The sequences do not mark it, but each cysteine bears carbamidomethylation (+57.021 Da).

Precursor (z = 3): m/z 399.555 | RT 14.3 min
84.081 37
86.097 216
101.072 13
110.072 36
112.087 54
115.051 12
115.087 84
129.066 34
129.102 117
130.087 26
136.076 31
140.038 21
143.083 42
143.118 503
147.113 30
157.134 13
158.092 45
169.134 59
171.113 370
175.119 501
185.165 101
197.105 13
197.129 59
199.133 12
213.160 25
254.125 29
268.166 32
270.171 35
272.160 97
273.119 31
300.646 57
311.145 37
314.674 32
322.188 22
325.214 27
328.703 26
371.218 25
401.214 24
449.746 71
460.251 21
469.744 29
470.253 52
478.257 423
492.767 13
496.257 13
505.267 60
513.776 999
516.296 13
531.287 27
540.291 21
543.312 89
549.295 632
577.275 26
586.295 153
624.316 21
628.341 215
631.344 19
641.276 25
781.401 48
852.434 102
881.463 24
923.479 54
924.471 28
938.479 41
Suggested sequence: VAAGGGRPAGLDR, probability 0.99
Modified residues: none
Chemical formula: C49H85N19O16
Calculated mass: 1195.6422 Da
Bonds covered: 8 of 12
Species: Frankia alni
Observed mass: 1195.643 Da
Order not shown by the fragments: G5-R7, G10-D12
Peak assignments:
- 86.097: immonium L/I
- 101.072: int AG-CO
- 112.087: immonium R-NH3
- 115.051: int GG
- 115.087: int AA-CO
- 129.066: int AG
- 143.083: int AA
- 143.118: a(2)
- 158.092: y(1)-NH3
- 171.113: b(2)
- 175.119: y(1)
- 273.119: y(2)-NH3
- 314.674: y(6)^2
- 449.746: y(9)^2
- 460.251: y(4)
- 469.744: y(10)-NH3^2
- 478.257: y(10)^2
- 505.267: y(11)-NH3^2
- 513.776: y(11)^2
- 531.287: y(5)
- 540.291: y(12)-H2O^2
- 549.295: y(12)^2
- 628.341: y(6)
- 881.463: y(9)-NH3
- 938.479: y(10)-NH3

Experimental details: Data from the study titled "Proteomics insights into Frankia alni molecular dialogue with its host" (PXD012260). This one is from Frankia alni ACN14a. Recorded for this sample: strain: ACN14a. Protease for the digest: trypsin. Spectra were acquired on Q Exactive.